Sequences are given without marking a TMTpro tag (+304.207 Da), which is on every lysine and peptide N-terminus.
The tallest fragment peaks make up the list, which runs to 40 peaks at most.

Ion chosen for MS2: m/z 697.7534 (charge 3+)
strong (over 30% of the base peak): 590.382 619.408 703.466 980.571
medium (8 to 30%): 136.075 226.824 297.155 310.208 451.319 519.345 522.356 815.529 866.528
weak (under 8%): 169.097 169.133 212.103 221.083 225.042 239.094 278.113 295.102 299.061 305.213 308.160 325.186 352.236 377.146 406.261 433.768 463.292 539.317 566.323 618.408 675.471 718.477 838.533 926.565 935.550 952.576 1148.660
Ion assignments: 136.075 = immonium Y, 169.097 = PA internal, 212.103 = NP internal, 278.113 = YN internal, 297.155 = PAQ internal, 305.213 = cleaved tag, 310.208 = y3++, 325.186 = QPV internal, 406.261 = b1+, 451.319 = y1+, 519.345 = b2+, 522.356 = y2+, 590.382 = b3+, 619.408 = y3+, 675.471 = a4+, 703.466 = b4+, 718.477 = y4+, 815.529 = y5+, 838.533 = a5+, 866.528 = b5+, 926.565 = y6-NH3+, 952.576 = a6+, 980.571 = b6+, 1148.660 = b8+
ID: TLALYNPAQPVPAK (prob. 0.99)
Elemental formula: C85[13C]14H161N19[15N]4O25; Calculated monoisotopic mass: 2090.2385 Da; Source protein: Uncharacterized protein (Bd0086, Q6MRJ3); Species: Bdellovibrio bacteriovorus; Residues the ladder does not order: P7-A8

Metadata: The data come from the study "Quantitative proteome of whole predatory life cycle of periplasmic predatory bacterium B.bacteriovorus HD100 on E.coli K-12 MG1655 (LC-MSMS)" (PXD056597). This one is from Bdellovibrio bacteriovorus HD100. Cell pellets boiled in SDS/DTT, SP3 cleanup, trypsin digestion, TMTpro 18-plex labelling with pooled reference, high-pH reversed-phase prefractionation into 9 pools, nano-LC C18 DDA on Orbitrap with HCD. Experimental condition: strain: HD100 and K-12 MG1655; material: cell pellet; genotype: wild type; medium: Ca/HEPES buffer. Digestion was done with trypsin. The peptides were measured on Orbitrap Fusion Lumos.